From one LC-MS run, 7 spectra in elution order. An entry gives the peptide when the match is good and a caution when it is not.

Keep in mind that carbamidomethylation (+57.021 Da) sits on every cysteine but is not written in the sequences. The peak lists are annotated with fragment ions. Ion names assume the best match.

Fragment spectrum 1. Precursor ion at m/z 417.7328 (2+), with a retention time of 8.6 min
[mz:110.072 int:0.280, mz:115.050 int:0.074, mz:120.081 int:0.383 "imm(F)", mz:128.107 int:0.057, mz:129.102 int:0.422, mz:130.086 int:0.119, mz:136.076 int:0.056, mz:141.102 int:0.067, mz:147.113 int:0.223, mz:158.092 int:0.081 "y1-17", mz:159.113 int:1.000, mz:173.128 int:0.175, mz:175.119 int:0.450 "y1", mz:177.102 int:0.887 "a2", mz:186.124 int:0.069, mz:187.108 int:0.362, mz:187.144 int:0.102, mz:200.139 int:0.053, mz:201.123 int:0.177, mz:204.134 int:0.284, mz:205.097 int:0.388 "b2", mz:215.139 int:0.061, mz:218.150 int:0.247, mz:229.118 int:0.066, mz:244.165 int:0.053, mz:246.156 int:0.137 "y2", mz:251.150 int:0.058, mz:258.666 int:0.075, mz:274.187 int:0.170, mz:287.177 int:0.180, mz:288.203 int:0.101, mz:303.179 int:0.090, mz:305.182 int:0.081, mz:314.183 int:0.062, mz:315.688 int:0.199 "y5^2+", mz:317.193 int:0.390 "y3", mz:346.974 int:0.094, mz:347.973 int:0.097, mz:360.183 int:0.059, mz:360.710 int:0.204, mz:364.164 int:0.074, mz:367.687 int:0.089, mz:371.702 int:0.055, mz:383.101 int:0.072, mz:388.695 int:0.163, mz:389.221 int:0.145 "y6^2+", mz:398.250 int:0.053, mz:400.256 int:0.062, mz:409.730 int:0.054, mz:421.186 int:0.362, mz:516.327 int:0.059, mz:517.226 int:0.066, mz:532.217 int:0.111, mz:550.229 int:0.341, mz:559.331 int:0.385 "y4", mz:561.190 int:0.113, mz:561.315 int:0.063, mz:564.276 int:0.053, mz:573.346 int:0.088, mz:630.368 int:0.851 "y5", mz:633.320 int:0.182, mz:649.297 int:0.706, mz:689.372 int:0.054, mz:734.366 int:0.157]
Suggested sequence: GFAK(+114.04)AAR (0.99)
Probable second peptide in the scan: SVVEGCGK, 2+, precursor 418.20. Ions: y1 147.113, b2 187.108, y2 204.134, y3 364.164, y4 421.186, y5 550.229, y6 649.297

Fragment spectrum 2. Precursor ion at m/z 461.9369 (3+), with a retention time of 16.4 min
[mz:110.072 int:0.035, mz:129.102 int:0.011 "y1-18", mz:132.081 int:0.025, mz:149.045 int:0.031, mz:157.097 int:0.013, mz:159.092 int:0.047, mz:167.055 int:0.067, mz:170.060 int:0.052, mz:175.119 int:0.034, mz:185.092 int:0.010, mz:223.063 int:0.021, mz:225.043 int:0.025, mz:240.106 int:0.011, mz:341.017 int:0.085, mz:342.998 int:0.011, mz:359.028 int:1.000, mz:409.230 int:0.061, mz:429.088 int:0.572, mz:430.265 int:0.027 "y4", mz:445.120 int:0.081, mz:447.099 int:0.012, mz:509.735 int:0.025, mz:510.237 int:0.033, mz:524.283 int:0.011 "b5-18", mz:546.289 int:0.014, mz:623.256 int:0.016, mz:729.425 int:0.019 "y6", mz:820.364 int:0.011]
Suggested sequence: EKVNALGK(+114.04)PVSK (0.55)

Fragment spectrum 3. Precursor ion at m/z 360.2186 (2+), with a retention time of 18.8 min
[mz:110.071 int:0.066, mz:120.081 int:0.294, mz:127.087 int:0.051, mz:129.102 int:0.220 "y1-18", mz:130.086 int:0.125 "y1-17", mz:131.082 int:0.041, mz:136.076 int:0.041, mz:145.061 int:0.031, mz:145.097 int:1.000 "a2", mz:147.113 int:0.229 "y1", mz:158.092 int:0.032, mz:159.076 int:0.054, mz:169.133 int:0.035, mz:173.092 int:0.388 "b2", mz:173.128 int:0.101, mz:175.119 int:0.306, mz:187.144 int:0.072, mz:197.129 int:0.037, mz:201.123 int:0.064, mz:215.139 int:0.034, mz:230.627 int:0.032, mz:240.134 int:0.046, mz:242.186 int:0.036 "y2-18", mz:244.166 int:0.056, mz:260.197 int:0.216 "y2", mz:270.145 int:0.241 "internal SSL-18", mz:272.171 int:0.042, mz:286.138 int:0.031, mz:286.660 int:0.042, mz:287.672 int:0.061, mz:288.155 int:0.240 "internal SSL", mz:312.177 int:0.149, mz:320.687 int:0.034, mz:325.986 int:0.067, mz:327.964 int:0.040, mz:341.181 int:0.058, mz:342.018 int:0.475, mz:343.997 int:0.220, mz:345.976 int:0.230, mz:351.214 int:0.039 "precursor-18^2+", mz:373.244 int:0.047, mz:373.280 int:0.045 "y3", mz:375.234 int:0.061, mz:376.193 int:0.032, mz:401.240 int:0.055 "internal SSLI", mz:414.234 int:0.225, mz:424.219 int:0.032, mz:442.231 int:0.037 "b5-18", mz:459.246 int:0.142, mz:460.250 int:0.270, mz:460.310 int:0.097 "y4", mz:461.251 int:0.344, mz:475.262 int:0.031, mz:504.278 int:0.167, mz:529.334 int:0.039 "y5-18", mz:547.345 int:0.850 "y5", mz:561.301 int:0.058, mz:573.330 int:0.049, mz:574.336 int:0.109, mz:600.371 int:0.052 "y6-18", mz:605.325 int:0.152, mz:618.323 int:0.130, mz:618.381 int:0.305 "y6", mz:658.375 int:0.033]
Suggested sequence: TASSLIK (0.65); or TASSILK (0.35)
Mass alone cannot separate the I and L versions.

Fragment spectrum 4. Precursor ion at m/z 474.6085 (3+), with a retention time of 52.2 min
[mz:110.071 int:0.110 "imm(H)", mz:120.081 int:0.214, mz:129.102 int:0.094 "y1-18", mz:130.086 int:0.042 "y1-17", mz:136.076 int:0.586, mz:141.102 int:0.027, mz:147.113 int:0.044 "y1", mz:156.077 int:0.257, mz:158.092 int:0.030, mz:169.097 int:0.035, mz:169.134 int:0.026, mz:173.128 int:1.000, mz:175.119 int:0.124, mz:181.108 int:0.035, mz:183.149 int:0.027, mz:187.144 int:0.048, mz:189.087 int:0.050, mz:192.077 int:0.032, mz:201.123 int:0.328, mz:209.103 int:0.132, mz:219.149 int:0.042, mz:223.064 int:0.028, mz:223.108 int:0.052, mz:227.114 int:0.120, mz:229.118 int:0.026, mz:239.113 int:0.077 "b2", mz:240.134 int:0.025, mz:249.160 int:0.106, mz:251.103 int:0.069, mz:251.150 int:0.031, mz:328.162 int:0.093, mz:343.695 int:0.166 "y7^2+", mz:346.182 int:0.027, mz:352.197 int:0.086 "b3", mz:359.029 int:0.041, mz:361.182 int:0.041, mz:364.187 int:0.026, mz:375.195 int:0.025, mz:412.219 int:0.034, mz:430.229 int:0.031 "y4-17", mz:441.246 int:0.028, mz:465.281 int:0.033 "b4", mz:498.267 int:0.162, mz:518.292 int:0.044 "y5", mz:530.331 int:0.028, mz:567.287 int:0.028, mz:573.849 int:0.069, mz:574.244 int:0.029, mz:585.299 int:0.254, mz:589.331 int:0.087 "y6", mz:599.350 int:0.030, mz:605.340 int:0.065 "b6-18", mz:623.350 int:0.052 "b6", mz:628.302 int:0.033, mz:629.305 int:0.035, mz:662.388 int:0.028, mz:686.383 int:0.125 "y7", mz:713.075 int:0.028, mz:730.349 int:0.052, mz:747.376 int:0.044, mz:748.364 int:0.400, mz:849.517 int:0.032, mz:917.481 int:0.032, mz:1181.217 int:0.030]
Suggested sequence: THLLASLPAAQATK (0.99)

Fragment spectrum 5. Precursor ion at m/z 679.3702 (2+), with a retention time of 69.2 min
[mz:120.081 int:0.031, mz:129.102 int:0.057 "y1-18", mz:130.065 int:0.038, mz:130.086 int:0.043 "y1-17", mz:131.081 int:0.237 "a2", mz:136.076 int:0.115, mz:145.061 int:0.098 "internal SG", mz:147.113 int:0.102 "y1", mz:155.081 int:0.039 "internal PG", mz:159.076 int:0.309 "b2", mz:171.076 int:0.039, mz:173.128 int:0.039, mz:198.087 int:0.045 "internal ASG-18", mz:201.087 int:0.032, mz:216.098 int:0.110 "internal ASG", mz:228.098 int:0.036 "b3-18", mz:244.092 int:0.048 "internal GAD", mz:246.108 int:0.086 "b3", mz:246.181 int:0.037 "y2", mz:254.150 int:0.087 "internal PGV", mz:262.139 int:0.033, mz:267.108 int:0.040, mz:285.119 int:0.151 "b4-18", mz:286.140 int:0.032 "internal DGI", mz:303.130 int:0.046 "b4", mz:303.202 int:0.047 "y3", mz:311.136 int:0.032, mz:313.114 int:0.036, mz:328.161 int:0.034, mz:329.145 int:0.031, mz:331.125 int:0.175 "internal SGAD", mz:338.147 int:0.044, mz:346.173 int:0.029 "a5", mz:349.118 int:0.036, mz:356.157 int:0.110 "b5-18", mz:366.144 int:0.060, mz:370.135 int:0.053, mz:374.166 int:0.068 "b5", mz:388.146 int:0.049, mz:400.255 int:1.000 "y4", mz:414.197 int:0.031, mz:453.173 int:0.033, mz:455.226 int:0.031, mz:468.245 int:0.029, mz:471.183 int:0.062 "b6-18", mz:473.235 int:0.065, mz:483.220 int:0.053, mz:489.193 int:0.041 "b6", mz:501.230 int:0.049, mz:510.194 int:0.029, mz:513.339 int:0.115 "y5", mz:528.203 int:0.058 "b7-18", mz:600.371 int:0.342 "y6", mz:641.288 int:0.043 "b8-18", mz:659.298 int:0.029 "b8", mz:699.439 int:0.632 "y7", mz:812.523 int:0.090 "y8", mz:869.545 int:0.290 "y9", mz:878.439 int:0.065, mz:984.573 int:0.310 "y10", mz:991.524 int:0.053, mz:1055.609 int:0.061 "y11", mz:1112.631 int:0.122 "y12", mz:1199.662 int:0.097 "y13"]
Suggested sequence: SASGADGIVSLPGVK (0.99)

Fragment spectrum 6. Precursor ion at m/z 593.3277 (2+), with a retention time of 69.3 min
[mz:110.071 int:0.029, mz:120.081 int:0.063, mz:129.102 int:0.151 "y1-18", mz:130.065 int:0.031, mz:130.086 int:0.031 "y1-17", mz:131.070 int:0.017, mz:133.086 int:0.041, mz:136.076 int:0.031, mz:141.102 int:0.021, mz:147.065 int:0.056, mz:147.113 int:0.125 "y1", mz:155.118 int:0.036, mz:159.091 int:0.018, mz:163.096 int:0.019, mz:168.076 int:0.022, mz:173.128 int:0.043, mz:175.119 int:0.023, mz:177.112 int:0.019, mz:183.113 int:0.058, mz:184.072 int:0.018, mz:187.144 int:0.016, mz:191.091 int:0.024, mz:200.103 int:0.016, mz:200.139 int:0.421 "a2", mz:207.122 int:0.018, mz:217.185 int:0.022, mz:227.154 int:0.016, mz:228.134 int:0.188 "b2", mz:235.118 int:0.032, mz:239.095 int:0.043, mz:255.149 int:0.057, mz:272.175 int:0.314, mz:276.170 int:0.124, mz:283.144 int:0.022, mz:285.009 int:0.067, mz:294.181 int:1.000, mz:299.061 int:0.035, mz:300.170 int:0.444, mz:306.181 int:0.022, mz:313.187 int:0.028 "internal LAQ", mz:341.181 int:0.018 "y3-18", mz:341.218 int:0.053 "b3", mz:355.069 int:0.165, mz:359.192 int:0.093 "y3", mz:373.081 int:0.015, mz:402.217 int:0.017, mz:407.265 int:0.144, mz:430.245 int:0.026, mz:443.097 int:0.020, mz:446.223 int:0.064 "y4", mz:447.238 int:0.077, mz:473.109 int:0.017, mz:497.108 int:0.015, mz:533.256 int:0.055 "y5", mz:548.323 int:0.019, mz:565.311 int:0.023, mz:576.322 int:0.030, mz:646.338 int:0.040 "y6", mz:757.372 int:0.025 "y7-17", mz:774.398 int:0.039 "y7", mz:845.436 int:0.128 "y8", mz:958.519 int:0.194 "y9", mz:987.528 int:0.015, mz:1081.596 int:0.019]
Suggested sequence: NILAQLSSPDK (0.99)

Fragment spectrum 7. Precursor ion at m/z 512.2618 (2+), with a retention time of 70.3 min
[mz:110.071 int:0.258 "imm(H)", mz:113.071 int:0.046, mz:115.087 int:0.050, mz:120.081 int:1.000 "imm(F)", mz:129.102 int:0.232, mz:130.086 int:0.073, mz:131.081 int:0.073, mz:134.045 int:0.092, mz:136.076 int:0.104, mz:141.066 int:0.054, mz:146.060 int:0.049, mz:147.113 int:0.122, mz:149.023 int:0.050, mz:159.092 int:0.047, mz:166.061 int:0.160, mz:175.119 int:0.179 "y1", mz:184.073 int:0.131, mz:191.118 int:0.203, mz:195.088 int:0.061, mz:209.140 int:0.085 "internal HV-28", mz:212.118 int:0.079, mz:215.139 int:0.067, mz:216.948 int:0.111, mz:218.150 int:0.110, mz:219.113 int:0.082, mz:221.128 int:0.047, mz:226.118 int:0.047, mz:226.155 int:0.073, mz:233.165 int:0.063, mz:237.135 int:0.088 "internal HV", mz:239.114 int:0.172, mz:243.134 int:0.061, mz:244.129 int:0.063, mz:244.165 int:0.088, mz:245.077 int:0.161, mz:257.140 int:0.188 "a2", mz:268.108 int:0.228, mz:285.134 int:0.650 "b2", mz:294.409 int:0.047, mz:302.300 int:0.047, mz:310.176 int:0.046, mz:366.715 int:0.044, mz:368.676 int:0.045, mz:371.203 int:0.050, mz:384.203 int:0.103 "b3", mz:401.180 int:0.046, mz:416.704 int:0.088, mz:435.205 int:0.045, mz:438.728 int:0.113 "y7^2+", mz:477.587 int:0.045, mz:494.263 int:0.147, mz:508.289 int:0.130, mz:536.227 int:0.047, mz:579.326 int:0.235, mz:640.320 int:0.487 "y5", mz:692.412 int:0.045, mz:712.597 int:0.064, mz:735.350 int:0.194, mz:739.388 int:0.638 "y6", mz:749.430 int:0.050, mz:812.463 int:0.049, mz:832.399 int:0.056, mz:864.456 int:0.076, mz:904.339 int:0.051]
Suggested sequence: FHVGFNFR (0.90)

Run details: organism=Phaffia rhodozyma. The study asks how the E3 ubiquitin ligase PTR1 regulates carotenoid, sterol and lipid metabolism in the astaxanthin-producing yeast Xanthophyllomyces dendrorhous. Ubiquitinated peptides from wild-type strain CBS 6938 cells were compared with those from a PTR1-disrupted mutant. Recorded for this sample: strain: CBS 6938; material: cells; time: 12 h culture; extract: K-ε-GG ubiquitin remnant peptide enrichment. Protease for the digest: trypsin. Fragment spectra were generated by HCD and measured on Q Exactive HF-X.